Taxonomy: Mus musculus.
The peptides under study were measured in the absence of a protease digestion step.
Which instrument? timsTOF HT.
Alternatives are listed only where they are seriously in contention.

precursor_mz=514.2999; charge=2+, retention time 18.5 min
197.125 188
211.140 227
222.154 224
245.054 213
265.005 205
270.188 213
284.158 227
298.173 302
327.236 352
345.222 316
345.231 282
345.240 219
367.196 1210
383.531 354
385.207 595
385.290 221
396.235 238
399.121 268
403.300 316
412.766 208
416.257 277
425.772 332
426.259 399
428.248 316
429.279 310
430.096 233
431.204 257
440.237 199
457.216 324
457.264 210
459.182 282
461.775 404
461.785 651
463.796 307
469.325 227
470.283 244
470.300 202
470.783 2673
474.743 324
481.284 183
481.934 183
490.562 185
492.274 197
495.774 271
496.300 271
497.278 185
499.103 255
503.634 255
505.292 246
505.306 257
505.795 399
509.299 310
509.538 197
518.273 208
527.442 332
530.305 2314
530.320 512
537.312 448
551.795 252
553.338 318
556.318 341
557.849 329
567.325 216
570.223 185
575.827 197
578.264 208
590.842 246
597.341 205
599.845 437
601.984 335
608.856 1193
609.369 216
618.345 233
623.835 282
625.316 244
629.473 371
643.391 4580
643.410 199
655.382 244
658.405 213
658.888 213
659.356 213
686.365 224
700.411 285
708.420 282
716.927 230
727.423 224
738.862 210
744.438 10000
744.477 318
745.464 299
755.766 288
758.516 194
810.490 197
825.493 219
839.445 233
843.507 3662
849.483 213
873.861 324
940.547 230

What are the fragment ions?
345.222 is y3; 416.257 is y4; 530.305 is y5; 643.391 is y6; 744.438 is y7; 843.507 is y8; 940.547 is y9; 470.783 is y9++; 284.158 is b3; 385.207 is b4; 727.423 is y7-NH3; 825.493 is y8-H2O; 461.775 is y9-H2O++; 367.196 is b4-H2O; 505.292 is precursor-H2O++; 505.795 is precursor-NH3++; 298.173 is PVT internal; 428.248 is VTLN internal

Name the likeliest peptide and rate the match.
SPVTLNARVA
Confidence: very strong

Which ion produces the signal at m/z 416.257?
m/z 416.257 is assigned as y4, that is, the last 4 residues (ARVA), charge 1+.

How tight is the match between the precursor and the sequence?
Calculation gives m/z 514.2984, hence an error of +3.0 ppm.

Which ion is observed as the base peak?
The annotation at m/z 744.438 is y7, which stands for the last 7 residues (TLNARVA), charge 1+.

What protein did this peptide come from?
Anionic trypsin-2 (Prss2, P07146), residues 115 to 124; number of other genes with the same peptide: 8.